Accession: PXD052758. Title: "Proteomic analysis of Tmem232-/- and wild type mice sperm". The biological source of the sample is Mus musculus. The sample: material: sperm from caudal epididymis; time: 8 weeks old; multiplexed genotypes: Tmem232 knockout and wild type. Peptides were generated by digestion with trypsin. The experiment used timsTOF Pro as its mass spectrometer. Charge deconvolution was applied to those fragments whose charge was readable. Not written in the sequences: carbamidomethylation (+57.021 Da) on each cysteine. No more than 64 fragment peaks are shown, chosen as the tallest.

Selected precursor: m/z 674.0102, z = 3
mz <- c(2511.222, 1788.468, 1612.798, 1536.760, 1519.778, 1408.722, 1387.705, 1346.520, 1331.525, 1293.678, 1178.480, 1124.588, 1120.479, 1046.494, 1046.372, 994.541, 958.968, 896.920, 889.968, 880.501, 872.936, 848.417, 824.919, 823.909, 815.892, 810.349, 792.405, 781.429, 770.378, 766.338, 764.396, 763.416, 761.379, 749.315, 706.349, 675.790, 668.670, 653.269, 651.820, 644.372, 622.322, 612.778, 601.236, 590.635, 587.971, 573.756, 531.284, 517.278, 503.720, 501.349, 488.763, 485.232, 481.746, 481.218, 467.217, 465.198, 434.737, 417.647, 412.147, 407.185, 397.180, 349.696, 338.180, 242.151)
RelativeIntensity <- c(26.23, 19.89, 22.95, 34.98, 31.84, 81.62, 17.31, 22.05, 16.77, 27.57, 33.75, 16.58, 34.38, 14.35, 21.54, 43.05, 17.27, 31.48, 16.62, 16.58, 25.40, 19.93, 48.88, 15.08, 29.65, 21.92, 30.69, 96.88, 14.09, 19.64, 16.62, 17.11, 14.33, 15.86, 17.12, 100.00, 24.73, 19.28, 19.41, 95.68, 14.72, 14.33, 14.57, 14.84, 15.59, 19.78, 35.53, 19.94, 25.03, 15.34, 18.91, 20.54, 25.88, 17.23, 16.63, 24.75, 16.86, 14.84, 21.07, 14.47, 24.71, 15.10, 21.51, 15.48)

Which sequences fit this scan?
- QNLQQDGLENVHLEQVR [confident, 99%]

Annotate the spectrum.
781.429: y6
644.372: y5
1408.722: y12
994.541: y8
531.284: y4
1536.760: y13
1519.778: y13-NH3
1293.678: y11
338.180: b3-H2O
485.232: internal LQQD
766.338: b7-H2O
488.763: y8-H2O²⁺
763.416: y6-H2O
467.217: b4-NH3
764.396: y6-NH3
880.501: y7
823.909: y14-H2O²⁺

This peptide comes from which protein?
Carboxypeptidase Q (Cpq, Q9WVJ3), residues 91 to 107.